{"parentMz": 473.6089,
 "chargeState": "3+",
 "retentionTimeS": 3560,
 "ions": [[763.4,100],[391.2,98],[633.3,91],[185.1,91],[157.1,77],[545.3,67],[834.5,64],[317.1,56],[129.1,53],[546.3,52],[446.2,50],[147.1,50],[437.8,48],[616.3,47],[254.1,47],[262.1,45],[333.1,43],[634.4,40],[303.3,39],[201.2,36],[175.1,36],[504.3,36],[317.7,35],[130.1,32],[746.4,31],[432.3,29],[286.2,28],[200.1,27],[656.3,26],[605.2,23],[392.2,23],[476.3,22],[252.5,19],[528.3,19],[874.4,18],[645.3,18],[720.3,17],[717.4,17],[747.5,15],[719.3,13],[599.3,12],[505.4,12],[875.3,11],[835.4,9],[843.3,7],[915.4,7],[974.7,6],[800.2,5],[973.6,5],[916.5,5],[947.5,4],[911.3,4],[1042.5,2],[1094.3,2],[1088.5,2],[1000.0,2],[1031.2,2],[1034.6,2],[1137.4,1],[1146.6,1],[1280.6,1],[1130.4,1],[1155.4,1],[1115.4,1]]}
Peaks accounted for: y1-H2O = 129.1; y1 = 147.1; b4++ = 252.5; b2 = 254.1; y2 = 262.1; b5++ = 317.1; y3 = 333.1; b3 = 391.2; b3 13C = 392.2; b7++ = 437.8; y4 = 446.2; a4 = 476.3; b4 = 504.3; b4 13C = 505.4; y5-NH3 = 528.3; y5 = 545.3; a5 = 605.2; b5-NH3 = 616.3; b5 = 633.3; b5 13C = 634.4; y6-NH3 = 656.3; b6 = 746.4; b6 13C = 747.5; b7 = 874.4; b7 13C = 875.3; y8 = 915.4; y8 13C = 916.5; b8 = 973.6
Peptide candidates:
1. PRHIEIQVLADK: secure
Modifications: none | Formula: C63H107N19O18 | Intensity explained: 56% | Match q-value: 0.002 | Source protein: Propionyl-CoA carboxylase alpha chain, mitochondrial (pcca.L, A0A1L8HH71) | Residues: 263-274 | Precursor neutral mass: 1417.805 Da

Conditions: Sample: Xenopus laevis. Sample conditions: material: egg extract; extract: biotinylated H3.3 N-terminal tail peptide pull-down, streptavidin beads. The digest was prepared with trypsin. Spectra were recorded on Orbitrap Fusion using HCD fragmentation. MS2 resolution: low (0.5 m/z tolerance).